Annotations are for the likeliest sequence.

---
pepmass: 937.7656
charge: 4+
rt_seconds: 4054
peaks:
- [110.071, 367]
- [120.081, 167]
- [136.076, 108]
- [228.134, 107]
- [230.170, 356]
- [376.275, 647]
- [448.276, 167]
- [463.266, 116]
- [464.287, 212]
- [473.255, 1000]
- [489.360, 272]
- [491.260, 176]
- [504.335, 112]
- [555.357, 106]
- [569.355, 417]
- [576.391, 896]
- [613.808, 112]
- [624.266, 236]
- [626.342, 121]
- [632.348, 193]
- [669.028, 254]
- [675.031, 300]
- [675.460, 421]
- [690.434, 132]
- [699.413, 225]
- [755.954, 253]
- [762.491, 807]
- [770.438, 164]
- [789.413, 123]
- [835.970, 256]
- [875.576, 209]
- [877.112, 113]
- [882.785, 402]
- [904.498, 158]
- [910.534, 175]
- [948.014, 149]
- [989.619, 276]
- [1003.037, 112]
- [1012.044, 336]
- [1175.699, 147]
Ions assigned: 110.071 imm(H), 120.081 imm(F), 136.076 imm(Y), 228.134 internal IN, 230.170 tag ion, 376.275 y1, 464.287 b4²⁺, 473.255 b2, 489.360 y2, 569.355 b6²⁺, 576.391 y3, 624.266 internal PYTFD, 632.348 b12³⁺, 675.031 b13³⁺, 675.460 y4, 699.413 b8²⁺, 755.954 b9²⁺, 762.491 y5, 835.970 b10²⁺, 875.576 y6, 882.785 b18³⁺, 904.498 b11²⁺, 910.534 b4-NH3, 948.014 b12²⁺, 989.619 y7, 1003.037 b13-H2O²⁺, 1012.044 b13²⁺
ID: (+229.16)-QDPK(+229.16)PLPYLC(+57.02)HSQPYTFDINLSVSLK(+229.16) (very strong, 99%)
Mods: a TMT 6/10/11-plex tag on the N-terminus, a TMT 6/10/11-plex tag on K4, carbamidomethylation on C10 and a TMT 6/10/11-plex tag on K26
Chemical formula: C164[13C]12H274N37[15N]3O47S
Precursor mass error: +0.5 ppm
Share of listed intensity explained: 83%
Bond coverage: 17 of 25
Species: Mus musculus
Neutral mass: 3747.033 Da
Order not shown by the fragments: Q1-D2, P3-K4, P5-L6, P7-Y8, P14-D18

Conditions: Biological source: Mus musculus. Conditions of this sample: strain: C57BL/6N; sex: male and female mixed in TMT set. Enzyme: trypsin. Instrument and fragmentation method: Orbitrap Exploris 240, HCD.